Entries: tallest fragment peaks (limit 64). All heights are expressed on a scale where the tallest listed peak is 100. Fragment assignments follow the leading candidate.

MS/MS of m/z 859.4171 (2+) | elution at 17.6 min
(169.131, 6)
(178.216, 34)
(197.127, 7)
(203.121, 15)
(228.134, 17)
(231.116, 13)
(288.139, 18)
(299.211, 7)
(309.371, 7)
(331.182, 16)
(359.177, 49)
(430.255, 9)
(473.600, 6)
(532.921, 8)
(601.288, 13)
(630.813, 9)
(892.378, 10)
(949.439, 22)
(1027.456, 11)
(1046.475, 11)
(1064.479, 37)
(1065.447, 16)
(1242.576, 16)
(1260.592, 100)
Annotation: 601.288 y5 | 949.439 y8 | 1064.479 y9 | 1260.592 y11 | 231.116 b2 | 288.139 b3 | 359.177 b4 | 1242.576 y11-H2O | 203.121 a2 | 331.182 a4 | 197.127 int VP | 228.134 int VGA
Ranking:
  MVGAVPVDGYQHTESK	90%
Modified residues: none
Chemical formula: C74H116N20O25S
Precursor mass error: +3.2 ppm
Intensity explained: 70%

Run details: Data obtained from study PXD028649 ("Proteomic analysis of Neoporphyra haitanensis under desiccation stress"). Source species: Pyropia haitanensis. Recorded for this sample: material: thalli; treatment: hydrated (control). Proteolytic enzyme: trypsin. Instrument: Orbitrap Fusion Lumos; fragmentation: HCD.